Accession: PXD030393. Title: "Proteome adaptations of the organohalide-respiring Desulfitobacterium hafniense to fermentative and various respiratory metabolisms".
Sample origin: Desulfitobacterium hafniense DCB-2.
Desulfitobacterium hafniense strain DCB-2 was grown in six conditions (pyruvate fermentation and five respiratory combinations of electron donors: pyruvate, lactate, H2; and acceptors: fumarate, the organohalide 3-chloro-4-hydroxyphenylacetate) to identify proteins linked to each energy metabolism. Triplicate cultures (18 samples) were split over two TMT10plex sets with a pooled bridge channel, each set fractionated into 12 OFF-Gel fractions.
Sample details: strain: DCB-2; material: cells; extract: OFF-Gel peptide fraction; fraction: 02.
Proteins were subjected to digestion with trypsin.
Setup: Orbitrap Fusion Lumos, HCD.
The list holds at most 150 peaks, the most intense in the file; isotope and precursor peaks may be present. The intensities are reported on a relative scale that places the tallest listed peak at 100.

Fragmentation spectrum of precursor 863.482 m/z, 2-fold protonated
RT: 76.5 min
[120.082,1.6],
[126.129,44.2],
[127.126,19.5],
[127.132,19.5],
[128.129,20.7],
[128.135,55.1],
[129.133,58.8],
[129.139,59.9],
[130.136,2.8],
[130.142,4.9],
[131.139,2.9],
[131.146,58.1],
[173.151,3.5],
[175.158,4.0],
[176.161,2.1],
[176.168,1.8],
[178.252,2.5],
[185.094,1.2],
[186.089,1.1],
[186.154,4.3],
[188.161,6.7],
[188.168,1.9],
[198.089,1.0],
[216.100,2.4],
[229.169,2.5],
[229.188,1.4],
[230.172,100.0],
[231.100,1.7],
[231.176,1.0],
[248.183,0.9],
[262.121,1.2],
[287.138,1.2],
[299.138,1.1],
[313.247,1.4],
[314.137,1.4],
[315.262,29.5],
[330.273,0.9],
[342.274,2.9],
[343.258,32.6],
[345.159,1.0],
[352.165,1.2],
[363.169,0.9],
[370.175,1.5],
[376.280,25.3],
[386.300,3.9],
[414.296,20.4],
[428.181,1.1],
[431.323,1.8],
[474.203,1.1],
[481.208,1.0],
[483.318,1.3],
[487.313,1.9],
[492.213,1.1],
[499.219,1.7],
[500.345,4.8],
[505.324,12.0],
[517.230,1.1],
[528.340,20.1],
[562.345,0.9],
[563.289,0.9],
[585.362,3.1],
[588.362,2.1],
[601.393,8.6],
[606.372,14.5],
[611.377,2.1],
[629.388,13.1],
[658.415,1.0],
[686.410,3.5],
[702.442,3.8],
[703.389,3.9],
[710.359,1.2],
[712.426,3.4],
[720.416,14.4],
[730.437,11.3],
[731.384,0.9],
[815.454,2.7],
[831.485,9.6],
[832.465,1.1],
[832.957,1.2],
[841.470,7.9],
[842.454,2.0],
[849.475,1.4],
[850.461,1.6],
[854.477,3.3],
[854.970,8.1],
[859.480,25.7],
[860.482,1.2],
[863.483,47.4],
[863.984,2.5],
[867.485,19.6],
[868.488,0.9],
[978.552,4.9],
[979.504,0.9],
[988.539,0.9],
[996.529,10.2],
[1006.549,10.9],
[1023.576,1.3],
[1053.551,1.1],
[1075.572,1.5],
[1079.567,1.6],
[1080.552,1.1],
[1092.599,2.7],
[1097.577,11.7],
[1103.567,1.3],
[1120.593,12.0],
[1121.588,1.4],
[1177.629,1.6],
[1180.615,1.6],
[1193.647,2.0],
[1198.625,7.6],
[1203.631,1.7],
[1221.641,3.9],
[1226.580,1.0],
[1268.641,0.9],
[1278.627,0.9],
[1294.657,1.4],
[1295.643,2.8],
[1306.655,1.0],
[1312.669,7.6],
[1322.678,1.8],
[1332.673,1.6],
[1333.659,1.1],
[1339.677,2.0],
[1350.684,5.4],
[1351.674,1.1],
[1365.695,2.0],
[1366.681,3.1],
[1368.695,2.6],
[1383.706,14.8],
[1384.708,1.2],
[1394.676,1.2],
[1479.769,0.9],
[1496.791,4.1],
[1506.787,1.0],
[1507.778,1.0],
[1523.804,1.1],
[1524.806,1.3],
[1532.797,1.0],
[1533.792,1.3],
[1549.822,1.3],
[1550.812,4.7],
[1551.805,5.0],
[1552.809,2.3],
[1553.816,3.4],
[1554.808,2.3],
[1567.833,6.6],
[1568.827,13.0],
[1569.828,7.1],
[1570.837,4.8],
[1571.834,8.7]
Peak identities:
* 230.17 = tag ion
* 129.14 = reporter
* 129.13 = reporter
* 131.15 = reporter
* 128.14 = reporter
* 863.48 = precursor++
* 126.13 = reporter
* 343.26 = b_1
* 315.26 = a_1
* 859.48 = b_6
* 376.28 = y_1
* 128.13 = reporter
* 414.30 = b_2
* 528.34 = b_3
* 867.49 = y_5
* 127.13 = reporter
* 127.13 = reporter
* 1383.71 = y_10
* 606.37 = y_3
* 720.42 = y_4
* 629.39 = b_4
* 505.32 = y_2
* 1120.59 = b_8
* 1097.58 = y_7
* 730.44 = b_5
* 1006.55 = b_7
* 996.53 = y_6
* 831.49 = a_6
* 601.39 = a_4
* 854.97 = precursor-NH3++
* 841.47 = b_6-H2O
* 1198.63 = y_8
* 1312.67 = y_9
* 1350.68 = b_10
* 978.55 = a_7
* 130.14 = reporter
* 500.35 = a_3
* 703.39 = y_4-NH3
* 1221.64 = b_9
* 386.30 = a_2
* 702.44 = a_5
* 712.43 = b_5-H2O
* 854.48 = precursor-H2O++
* 1366.68 = y_10-NH3
* 131.14 = reporter
* 1295.64 = y_9-NH3
* 130.14 = reporter
* 1092.60 = a_8
* 863.98 = precursor++ isotope
* 216.10 = NT internal
* 588.36 = y_3-H2O
* 611.38 = b_4-H2O
* 1365.70 = y_10-H2O
* 1193.65 = a_9
* 842.45 = b_6-NH3
* 487.31 = y_2-H2O
* 1203.63 = b_9-H2O
* 231.10 = TE internal
* 120.08 = imm F
* 1079.57 = y_7-H2O
* 850.46 = y_5-NH3
* 1332.67 = b_10-H2O
* 1180.62 = y_8-H2O
* 1294.66 = y_9-H2O
* 849.48 = y_5-H2O
* 1121.59 = b_8 isotope
* 1103.57 = b_8-NH3
* 287.14 = ANT internal
* 860.48 = b_6 isotope
* 262.12 = FN internal
* 1384.71 = y_10 isotope
* 1080.55 = y_7-NH3
* 186.09 = AN internal
* 492.21 = TEFN internal
* 1333.66 = b_10-NH3
* 231.18 = tag ion isotope
* 198.09 = NT-H2O internal
* 345.16 = FNT-H2O internal
* 363.17 = FNT internal
* 979.50 = y_6-NH3
* 868.49 = y_5 isotope
* 988.54 = b_7-H2O
Possible peptides:
- (+229.16)-IANTTEFNTQ(+0.98)K(+229.16): 0.99
Modifications: a TMT 6/10/11-plex tag on the N-terminus, deamidation on Q10 and a TMT 6/10/11-plex tag on K11
Chemical formula: C70[13C]8H126N16[15N]2O25
Matched intensity: 86%
Source protein: Flagellin (Dhaf_4189, B8FTV4)
Protein positions: 124-134
Organism: Desulfitobacterium hafniense
Precursor neutral mass: 1724.949 Da
Order not shown by the fragments: none